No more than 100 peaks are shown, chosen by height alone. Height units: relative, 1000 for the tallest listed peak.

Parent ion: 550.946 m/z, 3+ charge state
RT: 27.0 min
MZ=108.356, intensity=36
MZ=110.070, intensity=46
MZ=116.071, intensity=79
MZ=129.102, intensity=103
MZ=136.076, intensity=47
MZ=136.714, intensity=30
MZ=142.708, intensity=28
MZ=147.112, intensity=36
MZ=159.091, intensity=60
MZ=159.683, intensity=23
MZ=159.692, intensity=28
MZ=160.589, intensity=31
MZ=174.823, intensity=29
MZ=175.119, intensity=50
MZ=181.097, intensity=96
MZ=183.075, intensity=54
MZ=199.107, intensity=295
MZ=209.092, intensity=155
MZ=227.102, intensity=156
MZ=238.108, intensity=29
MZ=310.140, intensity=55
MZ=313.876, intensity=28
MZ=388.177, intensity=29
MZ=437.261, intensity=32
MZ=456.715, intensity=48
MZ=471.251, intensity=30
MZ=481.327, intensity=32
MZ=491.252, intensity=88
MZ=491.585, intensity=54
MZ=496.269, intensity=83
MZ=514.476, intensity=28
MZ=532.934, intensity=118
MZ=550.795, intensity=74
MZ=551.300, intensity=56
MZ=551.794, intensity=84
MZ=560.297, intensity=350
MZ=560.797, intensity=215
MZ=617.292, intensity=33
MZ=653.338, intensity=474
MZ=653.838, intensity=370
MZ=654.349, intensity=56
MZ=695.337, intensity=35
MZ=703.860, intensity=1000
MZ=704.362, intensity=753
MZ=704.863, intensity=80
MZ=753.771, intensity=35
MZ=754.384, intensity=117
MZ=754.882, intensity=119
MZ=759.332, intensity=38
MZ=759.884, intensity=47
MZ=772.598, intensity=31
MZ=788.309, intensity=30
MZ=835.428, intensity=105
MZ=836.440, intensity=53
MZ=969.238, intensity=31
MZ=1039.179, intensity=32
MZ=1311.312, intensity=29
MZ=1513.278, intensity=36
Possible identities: {"(+42.01)-TTTWQRPTAEYVR": 0.99}
Bond coverage: 7 of 12
Organism: Homo sapiens
Order not fixed by the main ion series: P7-V12
Ion assignments: 116.071 = a1 | 136.076 = imm. Y | 159.091 = imm. W | 175.119 = y1 | 181.097 = internal PT-H2O | 199.107 = internal PT | 227.102 = b2-H2O | 496.269 = y8^2+ | 560.297 = y9^2+ | 560.797 = y9^2+ isotope | 653.338 = y10^2+ | 653.838 = y10^2+ isotope | 703.860 = y11^2+ | 704.362 = y11^2+ isotope | 704.863 = y11^2+ 2nd isotope | 754.384 = y12^2+ | 754.882 = y12^2+ isotope | 835.428 = y7

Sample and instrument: The biological source of the sample is Homo sapiens. For digestion, trypsin was used. The fragments were produced by HCD.